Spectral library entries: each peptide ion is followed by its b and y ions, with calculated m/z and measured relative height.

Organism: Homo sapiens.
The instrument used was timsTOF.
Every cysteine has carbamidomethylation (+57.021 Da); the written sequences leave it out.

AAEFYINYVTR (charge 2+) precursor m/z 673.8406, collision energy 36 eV
peak 272.124 999 <b3+>
peak 375.235 649 <y3+>
peak 419.193 739 <b4+>
peak 538.298 729 <y4+>
peak 652.341 480 <y5+>
peak 765.425 829 <y6+>
peak 928.489 539 <y7+>
peak 972.446 460 <b8+>
peak 1071.515 270 <b9+>
peak 1075.557 509 <y8+>
peak 1172.562 669 <b10+>

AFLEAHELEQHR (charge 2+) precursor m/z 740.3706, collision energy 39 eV
peak 440.236 604 <y3+>
peak 461.239 593 <b4+>
peak 532.277 534 <b5+>
peak 569.279 999 <y4+>
peak 682.363 627 <y5+>
peak 811.406 941 <y6+>
peak 948.465 465 <y7+>
peak 1019.502 697 <y8+>
peak 1148.544 895 <y9+>
peak 1168.563 697 <b10+>

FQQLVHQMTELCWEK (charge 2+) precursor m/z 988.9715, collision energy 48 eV
peak 276.134 596 <b2+>
peak 404.193 999 <b3+>
peak 462.235 528 <y3+>
peak 517.277 983 <b4+>
peak 616.345 481 <b5+>
peak 622.265 350 <y4+>
peak 735.349 450 <y5+>
peak 753.404 570 <b6+>
peak 864.392 366 <y6+>
peak 881.463 649 <b7+>
peak 965.440 110 <y7+>
peak 1012.503 743 <b8+>
peak 1096.480 387 <y8+>
peak 1113.551 178 <b9+>
peak 1224.539 392 <y9+>
peak 1242.594 136 <b10+>
peak 1355.678 392 <b11+>
peak 1361.598 303 <y10+>
peak 1515.708 387 <b12+>
peak 1573.750 256 <y12+>

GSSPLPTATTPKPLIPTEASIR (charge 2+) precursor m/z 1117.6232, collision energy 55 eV
peak 640.330 695 <b7+>
peak 711.367 521 <b8+>
peak 773.415 999 <y7+>
peak 812.415 547 <b9+>
peak 1096.636 834 <y10+>
peak 1321.784 313 <y12+>
peak 1422.832 487 <y13+>

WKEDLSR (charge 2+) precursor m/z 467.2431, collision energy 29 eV
peak 262.151 524 <y2+>
peak 375.235 692 <y3+>
peak 490.262 386 <y4+>
peak 559.251 371 <b4+>
peak 619.305 999 <y5+>
peak 747.400 213 <y6+>

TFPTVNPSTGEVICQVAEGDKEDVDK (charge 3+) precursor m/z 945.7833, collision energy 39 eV
peak 346.176 331 <b3+>
peak 447.224 537 <b4+>
peak 517.735 537 <y9++>
peak 546.292 731 <b5+>
peak 660.335 905 <b6+>
peak 733.373 450 <y6+>
peak 757.388 56 <b7+>
peak 844.420 125 <b8+>
peak 848.400 56 <y7+>
peak 905.421 319 <y8+>
peak 1034.464 506 <y9+>
peak 1088.507 999 <y20++>
peak 1105.501 156 <y10+>
peak 1131.532 94 <b11+>
peak 1145.529 824 <y21++>
peak 1195.063 200 <y22++>
peak 1204.569 169 <y11+>
peak 1245.587 393 <y23++>
peak 1294.113 593 <y24++>

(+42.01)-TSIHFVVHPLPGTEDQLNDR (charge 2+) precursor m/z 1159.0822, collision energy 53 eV
peak 481.241 575 <b4+>
peak 645.331 712 <y5+>
peak 727.377 999 <b6+>
peak 826.446 824 <b7+>
peak 963.505 462 <b8+>
peak 1491.719 649 <y13+>

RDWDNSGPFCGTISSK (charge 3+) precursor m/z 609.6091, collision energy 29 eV
peak 321.177 506 <y3+>
peak 376.684 693 <y7++>
peak 387.662 553 <b6++>
peak 434.261 193 <y4+>
peak 498.745 486 <y9++>
peak 527.255 853 <y10++>
peak 535.309 173 <y5+>
peak 573.242 306 <b4+>
peak 592.330 466 <y6+>
peak 618.249 999 <b10++>
peak 687.284 273 <b5+>
peak 752.361 340 <y7+>
peak 774.317 500 <b6+>
peak 831.338 446 <b7+>
peak 996.482 393 <y9+>

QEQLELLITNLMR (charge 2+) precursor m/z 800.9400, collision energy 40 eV
peak 258.108 999 <b2+>
peak 386.167 574 <b3+>
peak 499.251 382 <b4+>
peak 533.286 333 <y4+>
peak 628.294 222 <b5+>
peak 634.334 210 <y5+>
peak 741.378 234 <b6+>
peak 747.418 228 <y6+>
peak 854.462 284 <b7+>
peak 860.502 345 <y7+>
peak 967.546 278 <b8+>
peak 973.586 444 <y8+>
peak 1102.629 154 <y9+>
peak 1215.713 450 <y10+>